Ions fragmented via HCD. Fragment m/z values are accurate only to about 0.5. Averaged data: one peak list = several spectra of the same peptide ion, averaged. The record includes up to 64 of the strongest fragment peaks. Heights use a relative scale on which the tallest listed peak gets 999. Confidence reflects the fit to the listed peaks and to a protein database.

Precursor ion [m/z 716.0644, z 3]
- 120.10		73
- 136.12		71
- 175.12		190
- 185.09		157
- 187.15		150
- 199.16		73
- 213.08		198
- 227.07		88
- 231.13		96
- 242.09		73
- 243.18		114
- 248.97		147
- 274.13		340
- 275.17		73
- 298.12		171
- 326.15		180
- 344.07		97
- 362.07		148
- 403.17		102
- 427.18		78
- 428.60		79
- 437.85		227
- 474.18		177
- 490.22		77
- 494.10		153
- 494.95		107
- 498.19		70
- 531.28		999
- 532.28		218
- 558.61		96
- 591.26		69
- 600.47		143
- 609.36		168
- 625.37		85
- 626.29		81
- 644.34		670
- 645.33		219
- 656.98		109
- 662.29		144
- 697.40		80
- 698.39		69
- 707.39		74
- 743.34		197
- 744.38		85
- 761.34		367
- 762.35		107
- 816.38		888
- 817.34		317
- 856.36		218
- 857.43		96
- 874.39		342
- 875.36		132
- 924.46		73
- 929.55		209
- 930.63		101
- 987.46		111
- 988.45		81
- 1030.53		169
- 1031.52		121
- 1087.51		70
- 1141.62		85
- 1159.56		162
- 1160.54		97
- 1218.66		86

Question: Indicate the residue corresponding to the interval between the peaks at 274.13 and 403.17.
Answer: The spacing of 129.04 matches glutamate (E), whose residue mass is 129.04.

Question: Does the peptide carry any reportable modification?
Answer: Yes. The peptide carries the following: oxidation on M1.

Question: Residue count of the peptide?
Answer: The peptide is 20 residues long.

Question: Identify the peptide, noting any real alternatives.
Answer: M[Oxidation]TIQTAVLIETLTALGAEVR, probability 0.99

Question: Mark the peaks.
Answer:
ion	m/z
a1	120.10
y1	175.12
b2	248.97
y2	274.13
b3-H2O	344.07
b3	362.07
y3	403.17
b8^2+	437.85
y4	474.18
b4	490.22
y5	531.28
y5 13C	532.28
b5	591.26
b11-H2O^2+	600.47
b11^2+	609.36
y6	644.34
y6 13C	645.33
b12-H2O^2+	656.98
b6	662.29
y7-H2O	697.40
b13-H2O^2+	707.39
b7	761.34
b7 13C	762.35
y8	816.38
y8 13C	817.34
b8-H2O	856.36
b8	874.39
b8 13C	875.36
y9	929.55
y9 13C	930.63
b9	987.46
b9 13C	988.45
y10	1030.53
y10 13C	1031.52
y11	1159.56
y11 13C	1160.54

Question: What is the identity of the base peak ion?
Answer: m/z 531.28 is due to y5, that is, the last 5 residues (GAEVR), charge 1+.

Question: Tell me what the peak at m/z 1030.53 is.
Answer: m/z 1030.53 is identified as y10, representing the last 10 residues (TLTALGAEVR), charge 1+.

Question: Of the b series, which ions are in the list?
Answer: b2, b3, b4, b5, b6, b7, b8, b9 and b11.